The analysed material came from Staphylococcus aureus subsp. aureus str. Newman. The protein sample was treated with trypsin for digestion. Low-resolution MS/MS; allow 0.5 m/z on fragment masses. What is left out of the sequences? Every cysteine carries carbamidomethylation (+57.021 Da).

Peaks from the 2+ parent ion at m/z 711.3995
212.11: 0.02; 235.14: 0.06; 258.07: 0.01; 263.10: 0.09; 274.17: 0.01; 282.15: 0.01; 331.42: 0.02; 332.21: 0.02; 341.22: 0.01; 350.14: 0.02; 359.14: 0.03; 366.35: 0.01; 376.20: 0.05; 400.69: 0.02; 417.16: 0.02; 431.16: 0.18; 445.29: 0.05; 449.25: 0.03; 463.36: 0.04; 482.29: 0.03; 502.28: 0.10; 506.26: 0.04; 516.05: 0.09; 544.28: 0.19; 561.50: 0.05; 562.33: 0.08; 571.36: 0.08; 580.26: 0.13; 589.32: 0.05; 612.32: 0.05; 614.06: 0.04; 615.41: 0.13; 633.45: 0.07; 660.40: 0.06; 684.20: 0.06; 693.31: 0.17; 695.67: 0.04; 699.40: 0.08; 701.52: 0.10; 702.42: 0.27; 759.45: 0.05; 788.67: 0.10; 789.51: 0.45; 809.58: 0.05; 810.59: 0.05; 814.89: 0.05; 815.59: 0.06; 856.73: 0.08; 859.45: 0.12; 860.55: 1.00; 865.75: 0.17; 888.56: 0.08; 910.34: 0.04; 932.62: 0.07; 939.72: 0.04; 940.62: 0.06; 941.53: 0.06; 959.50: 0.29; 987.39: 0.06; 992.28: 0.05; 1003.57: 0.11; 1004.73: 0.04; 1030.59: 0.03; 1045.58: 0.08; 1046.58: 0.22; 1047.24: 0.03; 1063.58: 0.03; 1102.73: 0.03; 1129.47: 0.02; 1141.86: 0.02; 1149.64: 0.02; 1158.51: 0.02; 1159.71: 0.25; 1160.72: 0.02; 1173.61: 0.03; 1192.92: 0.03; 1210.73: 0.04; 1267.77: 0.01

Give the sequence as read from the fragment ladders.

The precursor ion at m/z 711.3995 carries charge 2+, so its neutral mass is 1420.784 Da.

y ladder (C-terminus first), start = water + proton (19.018):
y 212.11: +193.09 = a gap (residues unknown)
y 359.14: +147.03 = F
y 506.26: +147.12 = F
y 789.51: +283.25 = possibly P + W (order not shown)
y 860.55: +71.04 = A
y 959.50: +98.95 = V
y 1046.58: +87.08 = S
y 1159.71: +113.13 = L/I
Interval from the last y ion to the full peptide (MH+): 262.08 = possibly D + F, or D + M(+15.99), or M + M, or V + Y (order not shown)

b series from the N-terminal end, starting value H+ (1.007):
b2 263.10: +262.09 = possibly D + F, or D + M(+15.99), or M + M, or V + Y (order not shown)
b3 376.20: +113.10 = L/I
b4 463.36: +87.16 = S
b5 562.33: +98.97 = V
b6 633.45: +71.12 = A
b 1063.58: +430.13 = a gap (residues unknown)
b 1210.73: +147.15 = F
b 1267.77: +57.04 = G
From the last b ion to the whole peptide (MH+ - H2O): 136.01 = a gap (residues unknown)

Reading, N- to C-terminus: [262.09 Da]LSVA[283.25 Da]FFG[136.01 Da] (unresolved stretches are given as masses). Leu and Ile weigh the same, so both are written L.

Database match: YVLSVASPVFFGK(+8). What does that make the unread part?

YV weighs 262.132, for the gap of 262.09.
SPV weighs 283.153, for the gap of 283.25.
K(+8) weighs 136.109, for the gap of 136.01.
The peptide's calculated mass is 1420.785 Da.

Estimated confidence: near certain, 99%
Peak assignments: {"212.11": "y2", "235.14": "a2", "263.10": "b2", "341.22": "y3-H2O", "359.14": "y3", "376.20": "b3", "431.16": "y8^2+", "445.29": "b4-H2O", "463.36": "b4", "506.26": "y4", "544.28": "b5-H2O", "562.33": "b5", "571.36": "y11-H2O^2+", "580.26": "y11^2+", "615.41": "b6-H2O", "633.45": "b6", "789.51": "y7", "860.55": "y8", "888.56": "a9", "959.50": "y9", "1045.58": "b10-H2O", "1046.58": "y10", "1063.58": "b10", "1159.71": "y11", "1160.72": "y11 13C", "1210.73": "b11", "1267.77": "b12"}